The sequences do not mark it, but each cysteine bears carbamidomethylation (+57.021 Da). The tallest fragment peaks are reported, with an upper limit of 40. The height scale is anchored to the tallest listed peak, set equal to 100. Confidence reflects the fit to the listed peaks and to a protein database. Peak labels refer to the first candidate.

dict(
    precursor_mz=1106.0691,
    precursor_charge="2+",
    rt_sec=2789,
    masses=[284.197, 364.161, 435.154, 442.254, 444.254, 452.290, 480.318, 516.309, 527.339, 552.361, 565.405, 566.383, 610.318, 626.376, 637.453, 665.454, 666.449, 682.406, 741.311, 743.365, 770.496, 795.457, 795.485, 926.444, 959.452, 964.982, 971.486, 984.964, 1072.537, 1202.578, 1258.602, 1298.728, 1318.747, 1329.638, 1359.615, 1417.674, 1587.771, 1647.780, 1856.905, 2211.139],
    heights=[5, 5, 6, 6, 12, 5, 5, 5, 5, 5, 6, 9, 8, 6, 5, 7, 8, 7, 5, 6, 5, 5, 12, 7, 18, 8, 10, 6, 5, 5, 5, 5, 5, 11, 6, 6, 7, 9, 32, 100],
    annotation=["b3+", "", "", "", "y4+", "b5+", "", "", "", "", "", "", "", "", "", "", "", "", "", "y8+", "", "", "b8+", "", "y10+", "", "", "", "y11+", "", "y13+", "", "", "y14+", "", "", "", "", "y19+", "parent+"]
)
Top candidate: LGIAPIVMSAGELESGNAGEPAK 0.90
Chemical formula: C95H159N25O33S; Error: -0.7 ppm; Intensity explained: 54%; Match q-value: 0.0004; Measured neutral mass: 2210.124 Da; Order not shown by the fragments: L1-I3, I6-M8, G11-E12, E14-S15, G16-G19, E20-K23

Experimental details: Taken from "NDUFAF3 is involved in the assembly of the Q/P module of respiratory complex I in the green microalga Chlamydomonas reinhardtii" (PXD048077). organism=Chlamydomonas reinhardtii. Experimental condition: material: purified mitochondria; extract: immunoprecipitation eluate. The protein sample was treated with trypsin for digestion. The peptides were measured on Q Exactive.